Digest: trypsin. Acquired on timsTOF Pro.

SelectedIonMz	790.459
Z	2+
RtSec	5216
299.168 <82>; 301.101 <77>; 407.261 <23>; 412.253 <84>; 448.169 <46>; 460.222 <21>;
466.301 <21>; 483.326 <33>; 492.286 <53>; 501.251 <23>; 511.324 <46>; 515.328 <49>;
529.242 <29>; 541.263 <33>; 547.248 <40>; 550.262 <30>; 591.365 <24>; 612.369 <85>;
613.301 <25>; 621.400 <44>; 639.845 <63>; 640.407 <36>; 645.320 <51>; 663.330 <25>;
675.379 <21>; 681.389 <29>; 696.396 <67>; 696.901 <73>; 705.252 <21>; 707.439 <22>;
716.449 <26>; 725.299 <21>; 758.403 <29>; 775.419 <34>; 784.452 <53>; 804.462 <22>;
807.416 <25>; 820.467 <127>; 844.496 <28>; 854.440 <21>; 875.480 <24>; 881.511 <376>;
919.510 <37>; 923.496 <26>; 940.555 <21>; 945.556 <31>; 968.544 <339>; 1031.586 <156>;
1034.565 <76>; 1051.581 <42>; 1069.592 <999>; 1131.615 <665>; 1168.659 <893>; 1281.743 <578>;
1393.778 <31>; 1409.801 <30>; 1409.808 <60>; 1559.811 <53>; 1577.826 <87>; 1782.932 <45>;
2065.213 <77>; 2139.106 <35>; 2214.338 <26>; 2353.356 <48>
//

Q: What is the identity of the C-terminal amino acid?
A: Lysine, written K.

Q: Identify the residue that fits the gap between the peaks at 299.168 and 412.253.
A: The two peaks differ by 113.085; this matches leucine or isoleucine (L/I), residue mass 113.084.

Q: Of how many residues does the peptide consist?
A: Number of residues: 14.

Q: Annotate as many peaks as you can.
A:
| m/z | ion |
|---|---|
| 407.261 | y3 |
| 621.400 | y5 |
| 784.452 | y6 |
| 881.511 | y7 |
| 968.544 | y8 |
| 1069.592 | y9 |
| 1168.659 | y10 |
| 1281.743 | y11 |
| 1409.801 | y12 |
| 299.168 | b3 |
| 412.253 | b4 |
| 511.324 | b5 |
| 612.369 | b6 |
| 1051.581 | y9-H2O |
| 696.396 | y12-H2O 2+ |
| 681.389 | b7-H2O |
| 483.326 | a5 |
| 696.901 | y12-H2O 2+ isotope |

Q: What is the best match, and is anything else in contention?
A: GIQIVTSPYTILFK
ID confidence: secure, 99%
Could also be: none in contention

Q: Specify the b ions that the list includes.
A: b3, b4, b5 and b6.